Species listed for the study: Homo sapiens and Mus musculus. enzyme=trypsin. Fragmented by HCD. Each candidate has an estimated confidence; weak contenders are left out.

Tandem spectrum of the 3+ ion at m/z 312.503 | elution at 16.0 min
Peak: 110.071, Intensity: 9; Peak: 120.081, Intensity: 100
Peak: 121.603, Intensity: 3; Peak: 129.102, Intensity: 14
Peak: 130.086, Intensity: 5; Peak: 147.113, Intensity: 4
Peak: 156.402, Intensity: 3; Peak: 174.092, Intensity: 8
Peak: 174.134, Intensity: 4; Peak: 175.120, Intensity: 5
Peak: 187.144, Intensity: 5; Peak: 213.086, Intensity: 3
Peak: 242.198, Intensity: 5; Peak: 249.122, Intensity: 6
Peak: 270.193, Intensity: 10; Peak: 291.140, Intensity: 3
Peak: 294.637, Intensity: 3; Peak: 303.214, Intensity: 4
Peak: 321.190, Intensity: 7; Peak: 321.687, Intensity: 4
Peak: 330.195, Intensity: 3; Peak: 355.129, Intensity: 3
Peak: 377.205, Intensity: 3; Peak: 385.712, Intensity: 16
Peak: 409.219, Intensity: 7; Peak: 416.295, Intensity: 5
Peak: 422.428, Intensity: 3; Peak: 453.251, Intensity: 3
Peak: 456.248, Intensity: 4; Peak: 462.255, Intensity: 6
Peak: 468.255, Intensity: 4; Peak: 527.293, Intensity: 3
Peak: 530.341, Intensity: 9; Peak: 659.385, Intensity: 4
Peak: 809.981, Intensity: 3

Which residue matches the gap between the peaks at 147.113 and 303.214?
Observed 156.101, residue mass 156.101, matched to arginine (R).

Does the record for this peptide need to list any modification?
None to report.

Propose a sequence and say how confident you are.
FEENLRK (99%)

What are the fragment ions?
120.081 [immonium F] | 129.102 [y1-H2O] | 130.086 [y1-NH3] | 147.113 [y1] | 242.198 [internal-LR-CO] | 249.122 [a2] | 270.193 [internal-LR] | 303.214 [y2] | 321.190 [y5-H2O 2+] | 330.195 [y5 2+] | 385.712 [y6-H2O 2+] | 416.295 [y3] | 530.341 [y4] | 659.385 [y5]

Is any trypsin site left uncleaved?
The sequence shows 1: after R6.

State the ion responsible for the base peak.
The peak at m/z 120.081 comes from immonium F, that is, the immonium ion of phenylalanine.

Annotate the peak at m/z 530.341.
m/z 530.341 is assigned as y4, that is, the last 4 residues (NLRK), charge 1+.

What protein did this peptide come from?
Nesprin-1 (SYNE1, Q8NF91, Homo sapiens), residues 1557 to 1563; number of other genes with the same peptide: 1.